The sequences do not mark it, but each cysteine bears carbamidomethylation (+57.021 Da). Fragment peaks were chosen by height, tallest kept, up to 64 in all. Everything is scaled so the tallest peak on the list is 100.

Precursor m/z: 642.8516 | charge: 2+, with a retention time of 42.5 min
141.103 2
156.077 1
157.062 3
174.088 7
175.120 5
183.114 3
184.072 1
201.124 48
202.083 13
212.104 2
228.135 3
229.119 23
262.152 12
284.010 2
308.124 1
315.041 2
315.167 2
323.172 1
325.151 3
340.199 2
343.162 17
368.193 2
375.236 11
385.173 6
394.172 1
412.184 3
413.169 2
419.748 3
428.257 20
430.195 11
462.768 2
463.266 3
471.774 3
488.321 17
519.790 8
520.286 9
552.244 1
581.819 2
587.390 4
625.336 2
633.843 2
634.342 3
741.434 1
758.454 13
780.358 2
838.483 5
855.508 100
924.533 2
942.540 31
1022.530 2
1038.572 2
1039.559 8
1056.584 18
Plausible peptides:
1. N[Deamidated]LNSPNGVLLSR 0.99
Elemental formula: C54H93N17O19 | Calculated mass: 1283.6834 Da | Bonds covered: 9 of 11 | From protein: Semaphorin-6D (SEMA6D, Q8NFY4) | Position in protein: 980-991 | Observed mass: 1283.689 Da | Residues the ladder does not order: N1-L2, N6-G7
Peak identities:
y8	855.508
a2	201.124
y9	942.540
b2	229.119
y8²⁺	428.257
y10	1056.584
y4	488.321
b3	343.162
internal-NS	202.083
y7	758.454
y2	262.152
b4	430.195
y3	375.236
y10-NH3²⁺	520.286
y10-H2O²⁺	519.790
y10-NH3	1039.559
internal-NS-CO	174.088
y8-NH3	838.483
y1	175.120
y5	587.390
internal-LN	228.135
y9²⁺	471.774
y8-NH3²⁺	419.748
prec-NH3²⁺	634.342
b3-H2O	325.151
b4-H2O	412.184
prec-H2O²⁺	633.843
y9-H2O	924.533
y10-H2O	1038.572
internal-PN	212.104
y9-H2O²⁺	462.768
b8-NH3	780.358
internal-PNGV	368.193
a3	315.167
b4-NH3	413.169
internal-NS-H2O	184.072
y7-NH3	741.434

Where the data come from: The sample was taken from Homo sapiens. The proteins underwent trypsin digestion. Fragmented using HCD.